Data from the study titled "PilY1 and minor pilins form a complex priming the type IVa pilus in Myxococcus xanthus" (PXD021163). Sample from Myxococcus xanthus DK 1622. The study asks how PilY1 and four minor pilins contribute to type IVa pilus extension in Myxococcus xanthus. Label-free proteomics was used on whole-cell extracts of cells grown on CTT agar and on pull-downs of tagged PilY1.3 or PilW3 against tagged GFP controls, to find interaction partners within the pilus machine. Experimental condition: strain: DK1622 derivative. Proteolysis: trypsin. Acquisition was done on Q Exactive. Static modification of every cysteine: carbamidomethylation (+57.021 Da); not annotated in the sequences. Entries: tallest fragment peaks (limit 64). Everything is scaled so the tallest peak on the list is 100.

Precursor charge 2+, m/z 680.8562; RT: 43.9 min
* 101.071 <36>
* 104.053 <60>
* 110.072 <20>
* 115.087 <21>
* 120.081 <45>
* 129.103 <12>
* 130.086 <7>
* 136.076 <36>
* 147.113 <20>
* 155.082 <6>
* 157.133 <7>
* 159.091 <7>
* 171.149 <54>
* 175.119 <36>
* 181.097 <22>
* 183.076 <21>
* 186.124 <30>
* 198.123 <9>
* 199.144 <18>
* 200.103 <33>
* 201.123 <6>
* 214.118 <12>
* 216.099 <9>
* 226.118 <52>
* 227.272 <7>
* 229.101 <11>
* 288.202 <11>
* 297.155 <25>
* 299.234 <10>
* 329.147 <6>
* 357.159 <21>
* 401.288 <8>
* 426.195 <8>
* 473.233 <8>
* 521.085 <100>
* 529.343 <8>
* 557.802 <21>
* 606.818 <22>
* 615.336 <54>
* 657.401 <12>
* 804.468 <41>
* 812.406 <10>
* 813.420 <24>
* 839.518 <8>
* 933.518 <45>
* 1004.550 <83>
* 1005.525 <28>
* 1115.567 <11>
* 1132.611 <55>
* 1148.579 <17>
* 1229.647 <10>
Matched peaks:
175.119 y1 +R
288.202 y2 +L
401.288 y3 +I
529.343 y4 +Q
657.401 y5 +Q
804.468 y6 +F
933.518 y7 +E
1004.550 y8 +A
1132.611 y9 +Q
1229.647 y10 +P
615.336 y10^2
229.101 b2 +MP
357.159 b3 +Q
557.802 y9-H2O^2
606.818 y10-NH3^2
198.123 internal PQ-CO
200.103 internal QA
226.118 internal PQ
297.155 internal PQA
329.147 internal QAE
426.195 internal PQAE
101.071 Q immonium
104.053 M immonium
120.081 F immonium
Best match: MPQAEFQQILR [near certain]
Calculated mass: 1359.6969 Da | Precursor error: +0.7 ppm | Bond coverage: 10 of 10 | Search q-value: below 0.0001 | Source protein: Efflux transporter, AcrB/AcrD/AcrF family, inner membrane component (MXAN_3903, Q1D5J0) | Location: 621-631 | Protein's organism: Myxococcus xanthus